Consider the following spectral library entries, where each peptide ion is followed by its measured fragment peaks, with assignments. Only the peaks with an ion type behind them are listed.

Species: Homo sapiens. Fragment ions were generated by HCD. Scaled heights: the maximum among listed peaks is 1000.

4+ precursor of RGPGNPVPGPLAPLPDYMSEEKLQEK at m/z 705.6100
101.071 [36] imm. Q
129.102 [77] y(1)-H2O
136.075 [35] imm. Y
147.112 [41] y(1)
155.081 [68] GP internal
169.133 [146] PV-CO internal
183.149 [74] PL-CO internal
197.128 [32] PV internal
211.143 [31] PL internal
241.626 [78] b(5)²⁺
252.133 [28] PGP internal
276.155 [41] y(2)
282.180 [49] PLA internal
290.152 [322] b(6)²⁺
339.202 [13] GPLA internal
339.686 [53] b(7)²⁺
365.217 [87] PGPL internal
436.254 [326] PGPLA internal
482.245 [1000] b(5)
650.371 [139] a(7)
663.340 [55] y(17)³⁺
678.365 [335] b(7)
701.105 [11] p-H2O⁴⁺
714.695 [151] y(19)³⁺
748.848 [162] y(12)²⁺
774.432 [13] y(6)
832.439 [12] b(9)
833.439 [12] b(9)+i
853.915 [208] y(14)²⁺
889.433 [94] y(15)²⁺
945.974 [12] y(16)²⁺
990.498 [11] y(8)
994.499 [52] y(17)²⁺
1023.011 [38] y(18)²⁺
1023.521 [53] y(18)²⁺+i
1062.535 [11] y(19)-H2O²⁺
1071.539 [431] y(19)²⁺
1496.692 [60] y(12)
1706.820 [111] y(14)
Estimated confidence: 99%

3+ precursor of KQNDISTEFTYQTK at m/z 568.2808
120.081 [921] b(2)-H2O²⁺
129.102 [363] y(1)-H2O
130.086 [96] y(1)-NH3
136.076 [276] imm. Y
147.113 [123] y(1)
203.102 [136] TE-CO internal
212.103 [102] QT-H2O internal
213.087 [130] TE-H2O internal
221.129 [111] FT-CO internal
230.078 [72] ND internal
230.113 [78] QT internal
230.150 [89] y(2)-H2O
231.097 [82] TE internal
231.114 [88] FT-H2O internal
240.134 [92] b(2)-NH3
248.160 [386] y(2)
249.124 [162] FT internal
257.161 [70] b(2)
292.129 [194] YQ internal
343.163 [92] NDI internal
354.179 [81] b(3)-NH3
358.138 [127] QND internal
358.208 [283] y(3)-H2O
359.191 [246] y(3)-NH3
371.204 [93] b(3)
376.221 [180] y(3)
393.177 [123] TYQ internal
468.220 [166] b(4)-H2O
469.205 [242] b(4)-NH3
486.231 [1000] b(4)
539.283 [742] y(4)
581.305 [63] b(5)-H2O
582.287 [149] b(5)-NH3
599.315 [400] b(5)
622.323 [90] y(5)-H2O
623.304 [65] y(5)-NH3
640.330 [841] y(5)
668.336 [174] b(6)-H2O
686.348 [117] b(6)
769.385 [364] b(7)-H2O
787.398 [841] b(7)
898.433 [160] b(8)-H2O
916.437 [301] b(8)
Estimated confidence: 99%

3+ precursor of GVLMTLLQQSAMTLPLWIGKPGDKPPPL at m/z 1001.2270
129.102 [181] a(2)
157.097 [85] b(2)
159.092 [80] imm. W
186.124 [60] GK internal
187.144 [85] TL-CO internal
195.113 [85] PP internal
211.144 [85] y(2)-H2O
215.085 [111] MT-H2O internal
215.139 [67] TL internal
229.155 [309] y(2)
233.095 [70] MT internal
242.150 [61] LQ internal
270.181 [397] b(3)
308.197 [63] y(3)-H2O
326.207 [453] y(3)
328.169 [220] LMT-H2O internal
346.179 [117] LMT internal
397.224 [195] PLW internal
398.203 [81] KPGD internal
423.260 [1000] y(4)
474.276 [64] a(5)
484.258 [98] b(5)-H2O
502.268 [86] b(5)
510.308 [121] LPLW internal
551.357 [160] y(5)
597.342 [291] b(6)-H2O
615.357 [78] b(6)
695.424 [146] PLWIGK internal
710.427 [140] b(7)-H2O
757.945 [176] y(14)²⁺
820.457 [524] y(8)
930.530 [65] y(17)²⁺
948.551 [73] y(9)
966.542 [85] b(9)-H2O
1005.576 [378] y(10)
1009.569 [96] y(19)²⁺
1065.089 [71] y(20)-NH3²⁺
1118.664 [179] y(11)
1304.742 [126] y(12)
1514.875 [597] y(14)
Estimated confidence: 98%